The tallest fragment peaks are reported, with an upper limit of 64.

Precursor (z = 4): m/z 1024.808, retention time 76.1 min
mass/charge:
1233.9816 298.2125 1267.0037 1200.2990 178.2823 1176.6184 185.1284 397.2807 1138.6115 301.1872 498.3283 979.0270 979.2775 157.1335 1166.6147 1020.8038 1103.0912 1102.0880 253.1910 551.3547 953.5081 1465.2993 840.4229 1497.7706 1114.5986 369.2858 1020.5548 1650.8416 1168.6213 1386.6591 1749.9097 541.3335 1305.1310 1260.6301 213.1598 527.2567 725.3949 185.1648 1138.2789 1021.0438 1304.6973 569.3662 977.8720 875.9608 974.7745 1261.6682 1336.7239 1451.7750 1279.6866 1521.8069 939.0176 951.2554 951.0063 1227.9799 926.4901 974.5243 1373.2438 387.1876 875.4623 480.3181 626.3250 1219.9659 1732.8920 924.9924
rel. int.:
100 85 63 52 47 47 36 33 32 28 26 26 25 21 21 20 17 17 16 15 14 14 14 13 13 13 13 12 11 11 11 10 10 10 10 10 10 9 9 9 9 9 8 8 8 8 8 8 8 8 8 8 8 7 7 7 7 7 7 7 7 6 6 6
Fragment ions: 527.2567 = y4; 626.3250 = y5; 725.3949 = y6; 840.4229 = y7; 953.5081 = y8; 1166.6147 = y10; 1336.7239 = y12; 1521.8069 = y14; 1650.8416 = y15; 1749.9097 = y16; 875.4623 = y16^2; 924.9924 = y17^2; 1102.0880 = y21^2; 1114.5986 = y32^3; 1138.2789 = y33^3; 1176.6184 = y34^3; 1200.2990 = y35^3; 1233.9816 = y36^3; 1267.0037 = y37^3; 1304.6973 = y38^3; 185.1284 = b2; 298.2125 = b3; 397.2807 = b4; 498.3283 = b5; 569.3662 = b6; 1168.6213 = b12; 1732.8920 = y16-17; 480.3181 = b5-18; 551.3547 = b6-18; 939.0176 = b19-17^2; 157.1335 = a2; 369.2858 = a4; 1020.5548 = p-17^4; 185.1648 = int. IV-28; 213.1598 = int. IV; 387.1876 = int. VTAD; 875.9608 = y16^2 iso1; 1020.8038 = p-17^4 iso1; 1138.6115 = y33^3 iso1
Potential peptides:
#1 ALIVTADANEAVALSARNIPGVTVVEANGINVLDVVNHEK | near certain, 99%
Modifications: none
Calculated mass: 4095.1964 Da
Explained intensity: 71%
Backbone bonds with an ion: 20 of 39
Observed mass: 4095.203 Da

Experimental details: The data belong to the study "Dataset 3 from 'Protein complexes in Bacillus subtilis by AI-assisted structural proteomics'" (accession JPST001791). The sample material stems from Bacillus subtilis subsp. subtilis str. 168. Experimental condition: strain: 168; material: cells, soluble proteome; treatment: in-cell crosslinking with DSSO; extract: crosslinked peptides enriched by cation exchange and size exclusion chromatography. The protein sample was treated with trypsin for digestion. The mass spectrometer was Orbitrap Fusion Lumos.